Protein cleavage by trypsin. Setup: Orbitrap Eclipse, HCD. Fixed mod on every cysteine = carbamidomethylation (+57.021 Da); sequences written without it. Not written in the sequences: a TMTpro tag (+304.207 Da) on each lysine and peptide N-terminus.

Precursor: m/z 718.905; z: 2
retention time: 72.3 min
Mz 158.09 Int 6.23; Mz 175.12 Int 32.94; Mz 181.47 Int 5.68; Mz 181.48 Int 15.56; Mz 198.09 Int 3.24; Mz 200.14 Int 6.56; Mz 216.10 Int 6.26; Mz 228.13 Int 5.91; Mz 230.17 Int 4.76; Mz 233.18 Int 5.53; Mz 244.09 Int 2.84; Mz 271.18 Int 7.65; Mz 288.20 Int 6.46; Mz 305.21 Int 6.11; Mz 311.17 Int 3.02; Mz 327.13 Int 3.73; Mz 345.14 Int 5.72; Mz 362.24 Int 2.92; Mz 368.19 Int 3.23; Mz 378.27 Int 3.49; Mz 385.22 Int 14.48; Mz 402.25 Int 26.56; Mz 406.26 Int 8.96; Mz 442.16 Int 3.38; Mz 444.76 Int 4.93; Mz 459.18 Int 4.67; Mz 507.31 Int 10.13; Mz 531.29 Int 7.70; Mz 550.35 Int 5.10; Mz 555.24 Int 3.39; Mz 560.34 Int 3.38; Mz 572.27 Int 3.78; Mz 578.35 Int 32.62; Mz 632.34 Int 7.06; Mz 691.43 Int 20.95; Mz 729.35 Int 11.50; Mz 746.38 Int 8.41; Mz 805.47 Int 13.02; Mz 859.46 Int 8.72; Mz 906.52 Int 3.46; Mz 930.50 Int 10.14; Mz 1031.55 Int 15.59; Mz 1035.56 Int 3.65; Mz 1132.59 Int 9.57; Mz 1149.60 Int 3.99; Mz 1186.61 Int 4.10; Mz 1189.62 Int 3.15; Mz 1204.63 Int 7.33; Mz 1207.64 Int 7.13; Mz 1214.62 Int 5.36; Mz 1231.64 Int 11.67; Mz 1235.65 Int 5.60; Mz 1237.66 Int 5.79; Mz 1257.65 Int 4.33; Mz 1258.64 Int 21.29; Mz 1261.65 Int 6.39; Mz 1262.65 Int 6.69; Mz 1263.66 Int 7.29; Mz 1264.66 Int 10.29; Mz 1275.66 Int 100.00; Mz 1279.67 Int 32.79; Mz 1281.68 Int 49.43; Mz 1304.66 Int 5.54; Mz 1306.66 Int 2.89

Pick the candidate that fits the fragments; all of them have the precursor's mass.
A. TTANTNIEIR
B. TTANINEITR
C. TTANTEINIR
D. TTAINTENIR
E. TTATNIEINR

TTAINTENIR, labeled D.

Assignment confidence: very strong, 99%
Ions assigned: y1-NH3 at 158.09 | y1 at 175.12 | NT-H2O internal at 198.09 | IN-CO internal at 200.14 | NT internal at 216.10 | IN internal at 228.13 | EN internal at 244.09 | y2-NH3 at 271.18 | y2 at 288.20 | tag ion at 305.21 | NTE-H2O internal at 327.13 | NTE internal at 345.14 | a1 at 378.27 | y3-NH3 at 385.22 | y3 at 402.25 | b1 at 406.26 | NTEN internal at 459.18 | b2 at 507.31 | y4 at 531.29 | a3 at 550.35 | b3-H2O at 560.34 | b3 at 578.35 | y5 at 632.34 | b4 at 691.43 | y6-NH3 at 729.35 | y6 at 746.38 | b5 at 805.47 | y7 at 859.46 | b6 at 906.52 | y8 at 930.50 | y9 at 1031.55 | b7 at 1035.56 | b8 at 1149.60